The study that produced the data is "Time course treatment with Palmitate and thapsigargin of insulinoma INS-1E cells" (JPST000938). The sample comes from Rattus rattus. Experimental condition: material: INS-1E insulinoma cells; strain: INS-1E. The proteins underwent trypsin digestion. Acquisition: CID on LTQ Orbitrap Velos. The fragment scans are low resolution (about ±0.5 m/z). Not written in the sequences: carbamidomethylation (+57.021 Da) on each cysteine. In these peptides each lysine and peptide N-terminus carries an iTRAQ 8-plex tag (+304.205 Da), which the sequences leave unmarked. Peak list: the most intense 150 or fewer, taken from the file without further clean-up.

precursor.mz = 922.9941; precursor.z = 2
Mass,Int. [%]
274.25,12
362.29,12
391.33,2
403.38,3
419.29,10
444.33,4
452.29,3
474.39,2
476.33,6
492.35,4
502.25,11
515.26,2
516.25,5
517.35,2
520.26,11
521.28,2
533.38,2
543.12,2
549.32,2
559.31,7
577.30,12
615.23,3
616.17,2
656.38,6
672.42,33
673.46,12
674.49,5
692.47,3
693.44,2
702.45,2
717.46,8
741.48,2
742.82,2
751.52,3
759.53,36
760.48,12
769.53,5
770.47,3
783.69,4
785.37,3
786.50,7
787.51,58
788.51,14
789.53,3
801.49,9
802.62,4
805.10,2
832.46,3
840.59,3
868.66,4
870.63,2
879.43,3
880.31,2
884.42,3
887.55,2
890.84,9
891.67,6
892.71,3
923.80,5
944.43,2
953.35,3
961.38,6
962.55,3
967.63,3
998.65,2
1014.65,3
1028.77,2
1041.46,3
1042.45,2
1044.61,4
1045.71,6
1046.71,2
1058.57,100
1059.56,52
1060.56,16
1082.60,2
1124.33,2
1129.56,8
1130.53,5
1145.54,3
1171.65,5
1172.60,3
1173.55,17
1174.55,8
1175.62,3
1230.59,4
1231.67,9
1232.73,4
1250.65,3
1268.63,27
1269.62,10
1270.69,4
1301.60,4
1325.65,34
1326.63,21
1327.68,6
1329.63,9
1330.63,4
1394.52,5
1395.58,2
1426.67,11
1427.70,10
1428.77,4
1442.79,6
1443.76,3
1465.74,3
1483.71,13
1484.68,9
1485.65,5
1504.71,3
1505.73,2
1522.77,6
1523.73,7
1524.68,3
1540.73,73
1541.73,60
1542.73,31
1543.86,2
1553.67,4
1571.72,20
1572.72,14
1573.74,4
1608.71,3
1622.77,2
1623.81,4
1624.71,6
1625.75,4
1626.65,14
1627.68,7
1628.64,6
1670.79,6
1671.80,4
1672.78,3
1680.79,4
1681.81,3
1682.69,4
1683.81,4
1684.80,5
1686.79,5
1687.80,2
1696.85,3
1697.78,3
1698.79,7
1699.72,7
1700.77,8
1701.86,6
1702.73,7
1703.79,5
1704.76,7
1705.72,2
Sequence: GGTGPLPCEGVLEVR [99%]
Molecular formula: C72[13C]7H133N22[15N]O25S
Calculated mass: 1843.9769 Da
Matched intensity: 55%
Bond coverage: 14 of 14
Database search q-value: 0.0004
From protein: RalA-binding protein 1 (Ralbp1, Q62796)
Residues: 614-628
Measured neutral mass: 1843.974 Da
Annotation:
ion	m/z
y_2	274.25
b_1	362.29
a_2	391.33
b_2	419.29
a_3	492.35
b_3-H2O	502.25
y_4	516.25
y_4 isotope	517.35
b_3	520.26
b_3 isotope	521.28
a_4	549.32
b_4-H2O	559.31
b_4	577.30
b_5-H2O	656.38
y_6	672.42
y_6 isotope	673.46
a_6	759.53
b_6	787.51
b_6 isotope	788.51
y_7	801.49
y_7 isotope	802.62
b_7	884.42
y_8-NH3	944.43
y_8	961.38
y_8 isotope	962.55
y_9-NH3	1041.46
y_9-NH3 isotope	1042.45
b_8	1044.61
y_9	1058.57
y_9 isotope	1059.56
a_9	1145.54
y_10	1171.65
y_10 isotope	1172.60
b_9	1173.55
b_9 isotope	1174.55
b_10	1230.59
y_11-H2O	1250.65
y_11	1268.63
y_11 isotope	1269.62
y_12	1325.65
y_12 isotope	1326.63
b_11	1329.63
b_11 isotope	1330.63
y_13	1426.67
y_13 isotope	1427.70
b_12	1442.79
b_12 isotope	1443.76
y_14-H2O	1465.74
y_14	1483.71
y_14 isotope	1484.68
b_13-H2O	1553.67
b_13	1571.72
b_13 isotope	1572.72
b_14	1670.79
b_14 isotope	1671.80